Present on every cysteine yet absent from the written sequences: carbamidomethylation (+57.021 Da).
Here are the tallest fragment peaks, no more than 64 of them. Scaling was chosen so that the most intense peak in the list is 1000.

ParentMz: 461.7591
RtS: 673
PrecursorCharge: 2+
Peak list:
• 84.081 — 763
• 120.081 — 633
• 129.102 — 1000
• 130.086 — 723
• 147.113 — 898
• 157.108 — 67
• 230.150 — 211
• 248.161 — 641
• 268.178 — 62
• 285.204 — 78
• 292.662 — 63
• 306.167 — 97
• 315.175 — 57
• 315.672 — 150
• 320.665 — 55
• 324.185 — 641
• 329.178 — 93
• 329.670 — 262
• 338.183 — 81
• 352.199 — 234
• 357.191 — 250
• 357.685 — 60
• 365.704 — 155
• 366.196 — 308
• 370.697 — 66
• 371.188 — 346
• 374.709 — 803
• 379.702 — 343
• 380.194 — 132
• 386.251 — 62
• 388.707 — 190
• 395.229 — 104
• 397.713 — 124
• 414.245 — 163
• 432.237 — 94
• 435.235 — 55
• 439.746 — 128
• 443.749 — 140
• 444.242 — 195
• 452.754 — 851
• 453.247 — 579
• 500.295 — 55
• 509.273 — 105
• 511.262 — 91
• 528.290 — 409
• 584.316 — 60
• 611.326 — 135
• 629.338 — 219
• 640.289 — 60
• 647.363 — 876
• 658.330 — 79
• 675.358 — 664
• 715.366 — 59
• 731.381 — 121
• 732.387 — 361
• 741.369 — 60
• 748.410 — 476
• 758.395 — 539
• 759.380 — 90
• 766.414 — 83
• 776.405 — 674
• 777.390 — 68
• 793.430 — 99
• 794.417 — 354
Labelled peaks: 147.11 is y1; 248.16 is y2; 395.23 is y3; 509.27 is y4; 766.41 is y6; 285.20 is b2; 414.25 is b3; 528.29 is b4; 675.36 is b5; 338.18 is b5^2; 776.41 is b6; 388.71 is b6^2; 129.10 is y1-H2O; 130.09 is y1-NH3; 230.15 is y2-H2O; 268.18 is b2-NH3; 511.26 is b4-NH3; 658.33 is b5-NH3; 329.18 is b5-H2O^2; 329.67 is b5-NH3^2; 758.40 is b6-H2O; 759.38 is b6-NH3; 379.70 is b6-H2O^2; 380.19 is b6-NH3^2; 386.25 is a3; 500.30 is a4; 647.36 is a5; 748.41 is a6; 452.75 is p-H2O^2; 453.25 is p-NH3^2; 84.08 is imm K-NH3; 120.08 is imm F
Peptide: RKENFTK (confidence 99%)
Formula: C40H67N13O12
Precursor error: +0.5 ppm
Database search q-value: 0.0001
Measured neutral mass: 921.504 Da

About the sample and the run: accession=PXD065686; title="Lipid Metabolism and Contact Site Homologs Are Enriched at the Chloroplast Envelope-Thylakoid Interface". Biological source: Lathyrus oleraceus. Experimental condition: material: chloroplast membrane fraction; extract: sucrose gradient membrane fraction, in-gel tryptic digest. The digestion used trypsin. The mass spectrometer was Orbitrap Eclipse.